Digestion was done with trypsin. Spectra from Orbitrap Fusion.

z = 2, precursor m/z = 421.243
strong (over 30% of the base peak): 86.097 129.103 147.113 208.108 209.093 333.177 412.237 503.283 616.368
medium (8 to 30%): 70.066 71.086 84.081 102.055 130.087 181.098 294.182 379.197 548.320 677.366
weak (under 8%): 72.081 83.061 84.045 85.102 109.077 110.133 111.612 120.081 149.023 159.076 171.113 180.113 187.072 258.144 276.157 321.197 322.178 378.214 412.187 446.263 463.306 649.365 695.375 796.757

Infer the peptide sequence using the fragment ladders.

Precursor m/z = 421.243, charge = 2+, neutral mass = 840.471 Da.

y ladder (C-terminus first), start = water + proton (19.018):
y1 147.113: +128.095 = K
y2 276.157: +129.044 = E
y3 333.177: +57.020 = G
y4 446.263: +113.086 = L/I
y5 503.283: +57.020 = G
y6 616.368: +113.085 = L/I
Last y -> MH+ (whole peptide): 225.11 = a gap that fits P + Q (order open)

Result: [225.11 Da]LGLGEK, incomplete where a mass is shown. L is written for L/I.

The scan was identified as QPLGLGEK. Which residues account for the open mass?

Gap 225.11 -> QP (225.111)
The peptide's calculated mass is 840.471 Da.

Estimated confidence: 99%
Identified fragments:
70.066 → imm. P
84.045 → imm. E-H2O
84.081 → imm. K-NH3
86.097 → imm. L/I
102.055 → imm. E
129.103 → y1-H2O
130.087 → y1-NH3
147.113 → y1
159.076 → internal GE-CO
171.113 → internal LG
187.072 → internal GE
208.108 → b2-H2O
209.093 → b2-NH3
258.144 → y2-H2O
276.157 → y2
321.197 → b3-H2O
322.178 → b3-NH3
333.177 → y3
378.214 → b4-H2O
379.197 → b4-NH3
412.237 → p-H2O^2
446.263 → y4
503.283 → y5
548.320 → b6-H2O
616.368 → y6
677.366 → b7-H2O
695.375 → b7